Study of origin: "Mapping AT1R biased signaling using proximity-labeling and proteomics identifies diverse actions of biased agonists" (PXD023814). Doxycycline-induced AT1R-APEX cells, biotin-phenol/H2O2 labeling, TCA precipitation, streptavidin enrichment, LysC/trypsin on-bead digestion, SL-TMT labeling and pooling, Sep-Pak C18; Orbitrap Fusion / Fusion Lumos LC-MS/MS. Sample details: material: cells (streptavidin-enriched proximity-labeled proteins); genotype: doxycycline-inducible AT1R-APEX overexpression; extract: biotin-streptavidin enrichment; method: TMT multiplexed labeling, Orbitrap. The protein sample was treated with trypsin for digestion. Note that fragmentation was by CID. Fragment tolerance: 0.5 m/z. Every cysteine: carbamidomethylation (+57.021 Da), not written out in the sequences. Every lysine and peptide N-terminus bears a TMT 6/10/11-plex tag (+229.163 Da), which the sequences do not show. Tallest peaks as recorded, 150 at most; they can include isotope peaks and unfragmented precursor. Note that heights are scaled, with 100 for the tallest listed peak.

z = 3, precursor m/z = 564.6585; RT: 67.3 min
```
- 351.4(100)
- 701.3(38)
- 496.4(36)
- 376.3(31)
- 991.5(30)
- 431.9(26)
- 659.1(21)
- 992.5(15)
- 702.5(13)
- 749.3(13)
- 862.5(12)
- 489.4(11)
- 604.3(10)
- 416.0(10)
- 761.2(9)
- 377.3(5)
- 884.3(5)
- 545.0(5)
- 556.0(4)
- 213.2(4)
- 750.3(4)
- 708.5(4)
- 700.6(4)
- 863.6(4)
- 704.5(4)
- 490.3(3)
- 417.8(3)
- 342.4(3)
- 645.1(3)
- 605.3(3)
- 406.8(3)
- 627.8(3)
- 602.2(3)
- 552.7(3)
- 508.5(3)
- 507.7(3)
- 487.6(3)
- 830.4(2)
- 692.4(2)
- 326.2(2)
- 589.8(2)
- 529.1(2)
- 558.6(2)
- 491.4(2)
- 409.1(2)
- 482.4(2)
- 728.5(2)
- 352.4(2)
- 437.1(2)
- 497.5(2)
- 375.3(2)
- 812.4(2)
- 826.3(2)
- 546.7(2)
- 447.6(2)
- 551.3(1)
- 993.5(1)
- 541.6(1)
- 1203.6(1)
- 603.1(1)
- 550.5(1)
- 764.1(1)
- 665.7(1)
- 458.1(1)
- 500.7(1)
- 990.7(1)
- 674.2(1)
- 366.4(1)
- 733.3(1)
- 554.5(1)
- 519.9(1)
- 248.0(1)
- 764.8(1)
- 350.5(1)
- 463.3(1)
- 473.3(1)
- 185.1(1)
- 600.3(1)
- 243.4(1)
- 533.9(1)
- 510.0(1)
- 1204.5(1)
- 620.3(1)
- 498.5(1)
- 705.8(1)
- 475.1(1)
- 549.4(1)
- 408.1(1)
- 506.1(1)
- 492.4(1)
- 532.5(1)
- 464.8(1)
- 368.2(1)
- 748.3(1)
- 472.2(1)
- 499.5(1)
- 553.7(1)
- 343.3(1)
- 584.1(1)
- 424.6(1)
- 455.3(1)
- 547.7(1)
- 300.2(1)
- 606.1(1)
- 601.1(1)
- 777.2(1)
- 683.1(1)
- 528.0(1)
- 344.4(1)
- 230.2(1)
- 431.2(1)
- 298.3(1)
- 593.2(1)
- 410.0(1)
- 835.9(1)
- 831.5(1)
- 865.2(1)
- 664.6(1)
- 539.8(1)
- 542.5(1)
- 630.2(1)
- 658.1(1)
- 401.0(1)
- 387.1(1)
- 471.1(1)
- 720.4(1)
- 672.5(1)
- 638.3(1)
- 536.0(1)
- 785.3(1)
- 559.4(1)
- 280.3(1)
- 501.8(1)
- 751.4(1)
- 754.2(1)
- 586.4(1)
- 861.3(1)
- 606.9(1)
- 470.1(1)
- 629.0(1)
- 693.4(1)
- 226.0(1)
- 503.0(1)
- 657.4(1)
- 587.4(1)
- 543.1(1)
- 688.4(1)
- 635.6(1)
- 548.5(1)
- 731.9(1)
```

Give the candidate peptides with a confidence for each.
#1 LDFSGIEPDIK (confidence 0.99)

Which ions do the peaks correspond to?
y1 376.3, y2 489.4, y3 604.3, y4 701.3, y4++ 351.4, y5 830.4, y5++ 416.0, b4 692.4, b5 749.3, b6 862.5, b6++ 431.9, b7 991.5, b7++ 496.4, b8++ 545.0, b9++ 602.2, b10++ 659.1, y5-H2O++ 406.8, y1 M+1 377.3, y2 M+1 490.3, b4 M+1 693.4, y4 M+1 702.5, b5 M+1 750.3, y5 M+1 831.5, b6 M+1 863.6, b7 M+1 992.5

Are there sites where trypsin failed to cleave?
Missed sites: 0.